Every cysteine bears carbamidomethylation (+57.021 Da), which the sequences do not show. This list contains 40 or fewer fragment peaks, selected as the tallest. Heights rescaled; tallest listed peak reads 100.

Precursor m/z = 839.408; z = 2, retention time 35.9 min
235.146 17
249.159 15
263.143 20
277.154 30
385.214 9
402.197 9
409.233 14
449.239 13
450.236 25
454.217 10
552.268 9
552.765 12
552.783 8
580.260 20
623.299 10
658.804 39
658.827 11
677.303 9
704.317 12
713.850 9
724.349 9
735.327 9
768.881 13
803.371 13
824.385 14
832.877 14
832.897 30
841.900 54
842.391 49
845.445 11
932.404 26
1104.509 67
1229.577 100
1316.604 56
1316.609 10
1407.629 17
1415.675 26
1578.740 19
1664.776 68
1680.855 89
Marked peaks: y3+ +HPR at 409.233, y6+ +YCA at 803.371, y7+ +E at 932.404, y10+ +PSI at 1229.577, y11+ +S at 1316.604, y11++ at 658.804, y12+ +V at 1415.675, y13+ +Y at 1578.740, b2+ +VY at 263.143, b4+ +VS at 449.239, a2+ at 235.146
Possible identities:
  VYVSPSIEYCAHPR | 99%
Modified residues: only the fixed ones; Formula: C75H112N20O22S; Monoisotopic mass: 1676.7981 Da; Matched intensity: 34%; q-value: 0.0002

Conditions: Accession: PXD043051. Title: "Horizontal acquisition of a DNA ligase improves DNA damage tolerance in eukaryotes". organism=Adineta vaga. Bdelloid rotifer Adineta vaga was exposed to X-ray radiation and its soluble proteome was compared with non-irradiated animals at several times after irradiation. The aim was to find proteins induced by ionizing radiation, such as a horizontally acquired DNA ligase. Sample conditions: material: whole animal soluble protein extract. Enzyme: trypsin. Instrument = timsTOF Pro.